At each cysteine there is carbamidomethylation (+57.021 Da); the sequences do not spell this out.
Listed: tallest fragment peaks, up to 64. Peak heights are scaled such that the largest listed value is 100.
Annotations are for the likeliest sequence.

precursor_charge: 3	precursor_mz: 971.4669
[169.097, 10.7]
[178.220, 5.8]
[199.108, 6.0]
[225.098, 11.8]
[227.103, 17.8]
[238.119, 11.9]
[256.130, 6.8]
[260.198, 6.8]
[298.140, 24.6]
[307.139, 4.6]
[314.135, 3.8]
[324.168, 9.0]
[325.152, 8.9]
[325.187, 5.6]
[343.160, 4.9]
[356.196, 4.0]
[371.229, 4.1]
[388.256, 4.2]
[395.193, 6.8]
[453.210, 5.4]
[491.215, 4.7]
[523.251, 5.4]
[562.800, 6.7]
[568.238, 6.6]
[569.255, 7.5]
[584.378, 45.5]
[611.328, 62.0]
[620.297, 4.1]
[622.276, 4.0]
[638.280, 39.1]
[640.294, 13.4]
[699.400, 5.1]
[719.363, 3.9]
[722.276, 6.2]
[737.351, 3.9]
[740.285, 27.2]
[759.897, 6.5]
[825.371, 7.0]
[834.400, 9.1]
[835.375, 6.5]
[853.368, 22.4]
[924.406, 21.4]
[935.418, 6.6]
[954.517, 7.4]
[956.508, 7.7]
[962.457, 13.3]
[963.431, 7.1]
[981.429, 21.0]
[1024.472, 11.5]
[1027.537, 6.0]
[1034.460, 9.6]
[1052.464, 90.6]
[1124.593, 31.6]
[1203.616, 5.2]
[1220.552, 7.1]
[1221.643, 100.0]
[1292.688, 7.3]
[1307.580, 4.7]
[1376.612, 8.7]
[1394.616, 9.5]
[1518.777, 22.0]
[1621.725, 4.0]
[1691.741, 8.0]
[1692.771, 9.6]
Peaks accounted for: 260.198 -> y2, 388.256 -> y3, 584.378 -> y5, 699.400 -> y6, 956.508 -> y8, 1027.537 -> y9, 1124.593 -> y10, 562.800 -> y10++, 1221.643 -> y11, 611.328 -> y11++, 1292.688 -> y12, 1518.777 -> y14, 759.897 -> y14++, 225.098 -> b2, 324.168 -> b3, 453.210 -> b4, 568.238 -> b5, 740.285 -> b7, 853.368 -> b8, 924.406 -> b9, 981.429 -> b10, 491.215 -> b10++, 1052.464 -> b11, 1220.552 -> b13, 1307.580 -> b14, 1394.616 -> b15, 1691.741 -> b18, 371.229 -> y3-NH3, 722.276 -> b7-H2O, 1034.460 -> b11-H2O, 1376.612 -> b15-H2O, 825.371 -> a8, 1024.472 -> a11, 169.097 -> AP internal, 199.108 -> PE-CO internal, 227.103 -> PE internal, 238.119 -> PAS-H2O internal, 256.130 -> PAS internal, 298.140 -> PEA internal, 314.135 -> SPE internal, 325.187 -> PVQ internal, 343.160 -> PASS internal, 395.193 -> PEAP internal, 523.251 -> PPAEQ internal, 569.255 -> PASSPE internal, 638.280 -> PPAEQD internal
Plausible peptides:
* SHVEDGDIAGAPASSPEAPPAEQDPVQLK (99%)
Modified residues: none
Formula: C124H194N34O47
Calculated monoisotopic mass: 2911.3836 Da
Error: -1.6 ppm
Matched intensity: 86%
Cleavages seen: 21 of 28
From protein: Ribosome-binding protein 1 (RRBP1, Q9P2E9)
Position in protein: 1263-1291

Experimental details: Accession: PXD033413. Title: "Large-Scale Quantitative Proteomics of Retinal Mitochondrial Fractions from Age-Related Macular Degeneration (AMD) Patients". Source organism: Homo sapiens. Sample details: material: retinal pigment epithelium, organelle-enriched fraction; clinical group: early AMD (Minnesota Grading System stage 2). Protein cleavage by trypsin. Spectra from Orbitrap Fusion Lumos.